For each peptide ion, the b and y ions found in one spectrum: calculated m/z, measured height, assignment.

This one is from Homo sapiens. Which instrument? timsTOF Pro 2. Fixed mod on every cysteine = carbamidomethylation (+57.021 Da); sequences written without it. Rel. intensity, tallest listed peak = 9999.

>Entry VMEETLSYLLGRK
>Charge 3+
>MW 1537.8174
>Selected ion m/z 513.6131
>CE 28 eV
(231.116) 3867 b2
(293.705) 4333 y5++
(360.159) 4433 b3
(360.235) 2700 y3
(418.753) 4399 y7++
(473.319) 4467 y4
(475.295) 3601 y8++
(525.819) 3332 y9++
(586.404) 2234 y5
(590.249) 3833 b5
(590.340) 4333 y10++
(654.862) 7201 y11++
(703.333) 2666 b6
(720.382) 9999 y12++
(749.467) 2134 y6
(836.499) 4467 y7
(949.583) 1833 y8
(1050.631) 2900 y9
(1308.716) 1733 y11

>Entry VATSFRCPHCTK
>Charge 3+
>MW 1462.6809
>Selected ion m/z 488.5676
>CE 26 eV
(248.160) 3230 y2
(359.193) 2778 b4
(408.191) 2361 y3
(545.250) 1944 y4
(553.255) 3784 y8++
(596.771) 4755 y9++
(642.303) 2291 y5
(647.295) 5380 y10++
(682.814) 9999 y11++

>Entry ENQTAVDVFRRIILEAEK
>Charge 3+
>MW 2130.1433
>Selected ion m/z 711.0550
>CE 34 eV
(244.093) 3899 b2
(347.193) 8236 y3
(372.151) 7358 b3
(473.199) 1132 b4
(486.298) 8866 y8++
(643.305) 4465 b6
(687.417) 6918 y11++
(815.487) 566 y7
(829.983) 6479 y14++
(880.507) 9999 y15++
(892.986) 5532 b15++
(944.536) 4716 y16++
(971.588) 4401 y8
(993.026) 5786 b17++

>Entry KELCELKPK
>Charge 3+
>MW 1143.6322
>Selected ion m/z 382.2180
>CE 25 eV
(243.176) 3300 y4++
(244.166) 2705 y2
(371.229) 2422 b3
(372.261) 9999 y3
(387.197) 2578 b6++
(387.713) 4245 y6++
(485.345) 4401 y4
(499.771) 3491 b8++
(508.776) 2013 y8++
(531.260) 4433 b4
(614.387) 3962 y5
(660.302) 2705 b5
(773.386) 2641 b6
(774.418) 2422 y6
(887.502) 2043 y7
(901.481) 849 b7

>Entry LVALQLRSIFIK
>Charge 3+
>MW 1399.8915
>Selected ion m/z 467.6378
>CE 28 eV
(260.197) 4438 y2
(407.265) 2878 y3
(502.816) 8193 y8++
(559.358) 6196 y9++
(594.877) 9999 y10++
(644.411) 3269 y11++
(763.482) 2048 y6
(1117.709) 927 y9

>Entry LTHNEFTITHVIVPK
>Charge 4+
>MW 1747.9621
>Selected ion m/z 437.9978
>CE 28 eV
(244.166) 6850 y2
(346.726) 9999 y6++
(422.203) 5493 b7++
(453.792) 7841 y8++
(456.318) 4443 y4
(466.241) 5122 b4
(504.316) 3764 y9++
(555.386) 6542 y5
(595.283) 6479 b5
(597.799) 3703 b10++
(647.333) 6791 b11++
(692.445) 5122 y6
(742.352) 6293 b6
(793.493) 2900 y7
(843.400) 4382 b7
(906.577) 1605 y8
(1007.625) 2715 y9